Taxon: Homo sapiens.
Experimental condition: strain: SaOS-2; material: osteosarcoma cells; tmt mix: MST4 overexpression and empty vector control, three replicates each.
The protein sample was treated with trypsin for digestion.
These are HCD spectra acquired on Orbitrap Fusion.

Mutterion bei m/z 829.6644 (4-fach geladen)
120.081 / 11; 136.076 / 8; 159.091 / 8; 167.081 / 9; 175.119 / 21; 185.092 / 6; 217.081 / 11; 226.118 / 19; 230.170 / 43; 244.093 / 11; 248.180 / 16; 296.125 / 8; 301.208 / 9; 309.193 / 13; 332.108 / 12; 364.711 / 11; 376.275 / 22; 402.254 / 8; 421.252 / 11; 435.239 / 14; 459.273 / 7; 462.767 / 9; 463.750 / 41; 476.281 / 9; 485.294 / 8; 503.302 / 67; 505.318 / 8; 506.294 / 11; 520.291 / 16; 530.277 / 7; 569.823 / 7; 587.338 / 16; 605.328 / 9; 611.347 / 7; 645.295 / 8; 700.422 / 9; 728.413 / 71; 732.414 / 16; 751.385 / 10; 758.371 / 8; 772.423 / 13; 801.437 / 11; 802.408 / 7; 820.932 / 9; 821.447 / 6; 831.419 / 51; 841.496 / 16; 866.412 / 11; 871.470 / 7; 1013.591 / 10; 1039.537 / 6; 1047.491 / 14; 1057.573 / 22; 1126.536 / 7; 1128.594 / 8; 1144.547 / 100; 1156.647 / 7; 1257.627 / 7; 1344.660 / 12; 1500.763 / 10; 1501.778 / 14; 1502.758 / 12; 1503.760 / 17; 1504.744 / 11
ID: (+229.16)-ATTPQLTDVSEDLDQQSLPSEPEETLSR (high)
Theoretical neutral mass: 3314.6204 Da | Precursor mass error: +2.4 ppm | Cleavages seen: 15 of 27 | From protein: Reticulophagy regulator 2 (RETREG2, Q8NC44) | Residues: 328-355 | Precursor neutral mass: 3314.628 Da | Order taken from the database: P4-Q5, T7-D8, S10-Q16, S20-E21, P22-E23, T25-S27
Fragment assignments: {"175.119": "y1 +R", "476.281": "y4 +TLS", "605.328": "y5 +E", "831.419": "y7 +PE", "1047.491": "y9 +SE", "1144.547": "y10 +P", "1257.627": "y11 +L", "1344.660": "y12 +S", "301.208": "b1 +(+229.16)-A", "402.254": "b2 +T", "503.302": "b3 +T", "728.413": "b5 +PQ", "841.496": "b6 +L", "1057.573": "b8 +TD", "1156.647": "b9 +V", "1126.536": "y10-H2O", "485.294": "b3-H2O", "700.422": "a5", "167.081": "int(PS-H2O)", "185.092": "int(PS)", "217.081": "int(TD)", "226.118": "int(PQ)", "244.093": "int(DQ)", "332.108": "int(SED)", "230.170": "intact tag"}